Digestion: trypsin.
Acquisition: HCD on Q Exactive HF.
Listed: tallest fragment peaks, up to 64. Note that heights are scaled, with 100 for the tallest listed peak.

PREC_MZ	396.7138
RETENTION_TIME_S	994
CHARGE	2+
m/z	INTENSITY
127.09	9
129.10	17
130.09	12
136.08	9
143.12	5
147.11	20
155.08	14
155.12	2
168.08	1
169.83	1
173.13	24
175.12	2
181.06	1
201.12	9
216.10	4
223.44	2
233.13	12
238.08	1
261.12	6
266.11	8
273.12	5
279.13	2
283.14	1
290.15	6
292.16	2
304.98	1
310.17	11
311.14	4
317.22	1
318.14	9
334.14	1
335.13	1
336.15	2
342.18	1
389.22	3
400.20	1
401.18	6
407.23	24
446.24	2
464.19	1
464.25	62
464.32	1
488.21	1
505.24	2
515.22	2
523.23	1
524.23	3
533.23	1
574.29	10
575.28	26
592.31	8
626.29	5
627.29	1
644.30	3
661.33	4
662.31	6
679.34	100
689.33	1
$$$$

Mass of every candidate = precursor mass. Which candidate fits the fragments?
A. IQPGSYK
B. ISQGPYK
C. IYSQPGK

B

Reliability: 0.99
Annotated peaks: 679.34 is y6; 464.25 is y4; 575.28 is y5-NH3; 173.13 is a2; 407.23 is y3; 147.11 is y1; 129.10 is y1-H2O; 155.08 is int(GP); 130.09 is y1-NH3; 233.13 is int(PY-CO); 310.17 is y2; 318.14 is int(GPY); 201.12 is b2; 136.08 is imm Y; 127.09 is int(GP-CO); 592.31 is y5; 261.12 is int(PY); 662.31 is y6-NH3; 273.12 is int(SQG); 216.10 is int(SQ); 661.33 is y6-H2O; 389.22 is y3-H2O; 292.16 is y2-H2O; 446.24 is y4-H2O; 283.14 is int(QGP)